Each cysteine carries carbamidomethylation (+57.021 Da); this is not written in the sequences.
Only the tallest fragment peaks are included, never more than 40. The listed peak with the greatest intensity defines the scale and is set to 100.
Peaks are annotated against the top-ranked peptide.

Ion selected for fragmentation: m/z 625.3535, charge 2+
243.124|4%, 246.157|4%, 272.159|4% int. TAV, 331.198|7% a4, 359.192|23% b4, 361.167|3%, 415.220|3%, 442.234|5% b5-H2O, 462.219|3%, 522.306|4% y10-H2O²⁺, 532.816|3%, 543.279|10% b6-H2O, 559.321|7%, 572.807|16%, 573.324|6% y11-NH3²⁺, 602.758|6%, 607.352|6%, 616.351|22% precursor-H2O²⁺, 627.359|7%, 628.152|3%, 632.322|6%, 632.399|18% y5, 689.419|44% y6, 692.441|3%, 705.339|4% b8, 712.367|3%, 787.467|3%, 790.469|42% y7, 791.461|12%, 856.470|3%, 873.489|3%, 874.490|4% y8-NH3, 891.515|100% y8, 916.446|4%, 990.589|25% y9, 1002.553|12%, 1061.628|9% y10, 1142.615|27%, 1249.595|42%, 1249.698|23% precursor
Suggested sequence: STAVTTGSAK(+86.04)IK
Conf.: possible
Other candidates: STAVTTGSAKIK(+86.04), unlikely
Source protein: RNA-binding protein Raly (Raly, Q64012)
Position in protein: 170-181
Protein's organism: Mus musculus
Precursor neutral mass: 1248.692 Da

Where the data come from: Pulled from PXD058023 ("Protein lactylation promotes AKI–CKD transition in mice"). Organism of origin: Mus musculus. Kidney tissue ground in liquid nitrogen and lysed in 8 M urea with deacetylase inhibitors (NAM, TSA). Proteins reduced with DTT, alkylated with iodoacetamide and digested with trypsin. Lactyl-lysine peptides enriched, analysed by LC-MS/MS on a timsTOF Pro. The sample: material: kidney. Protease for the digest: trypsin. Source instrument: timsTOF Pro. The peak lists were processed by MaxQuant, which moves fragments of known charge to their 1+ m/z.